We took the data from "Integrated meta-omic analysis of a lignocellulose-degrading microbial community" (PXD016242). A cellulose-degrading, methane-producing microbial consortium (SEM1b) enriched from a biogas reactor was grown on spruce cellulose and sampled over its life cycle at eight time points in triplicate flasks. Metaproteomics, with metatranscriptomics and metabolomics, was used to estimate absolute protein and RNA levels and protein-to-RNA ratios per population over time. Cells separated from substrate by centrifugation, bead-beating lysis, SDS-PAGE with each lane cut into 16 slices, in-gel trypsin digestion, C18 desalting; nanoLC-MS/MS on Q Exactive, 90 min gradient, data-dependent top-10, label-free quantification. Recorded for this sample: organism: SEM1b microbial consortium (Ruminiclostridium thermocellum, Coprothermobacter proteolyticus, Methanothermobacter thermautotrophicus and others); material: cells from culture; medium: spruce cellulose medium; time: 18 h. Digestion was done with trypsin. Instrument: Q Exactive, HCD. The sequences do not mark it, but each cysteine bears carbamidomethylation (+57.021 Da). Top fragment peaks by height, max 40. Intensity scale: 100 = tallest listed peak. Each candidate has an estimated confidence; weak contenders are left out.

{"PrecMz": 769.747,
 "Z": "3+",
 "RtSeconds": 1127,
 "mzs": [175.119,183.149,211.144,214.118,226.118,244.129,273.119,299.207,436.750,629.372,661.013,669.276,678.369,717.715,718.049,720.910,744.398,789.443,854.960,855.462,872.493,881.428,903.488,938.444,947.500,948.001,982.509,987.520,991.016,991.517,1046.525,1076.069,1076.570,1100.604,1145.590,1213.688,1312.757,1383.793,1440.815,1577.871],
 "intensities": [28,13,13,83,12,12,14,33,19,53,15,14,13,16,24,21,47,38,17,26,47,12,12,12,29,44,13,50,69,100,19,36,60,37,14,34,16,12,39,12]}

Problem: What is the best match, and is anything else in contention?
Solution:
1) GVGLSGQMHGAVLLDKDNQVLR, 0.99

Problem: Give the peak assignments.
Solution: 175.119 [y1] | 629.372 [y5] | 744.398 [y6] | 872.493 [y7] | 436.750 [y7 2+] | 987.520 [y8] | 1100.604 [y9] | 1213.688 [y10] | 1312.757 [y11] | 1383.793 [y12] | 1440.815 [y13] | 720.910 [y13 2+] | 1577.871 [y14] | 789.443 [y14 2+] | 854.960 [y15 2+] | 947.500 [y17 2+] | 991.016 [y18 2+] | 1076.069 [y20 2+] | 717.715 [y20 3+] | 214.118 [b3] | 855.462 [y7-NH3] | 982.509 [y18-NH3 2+] | 244.129 [int(DK)] | 273.119 [int(SGQ)] | 718.049 [y20 3+ iso1] | 948.001 [y17 2+ iso1] | 991.517 [y18 2+ iso1] | 1076.570 [y20 2+ iso1]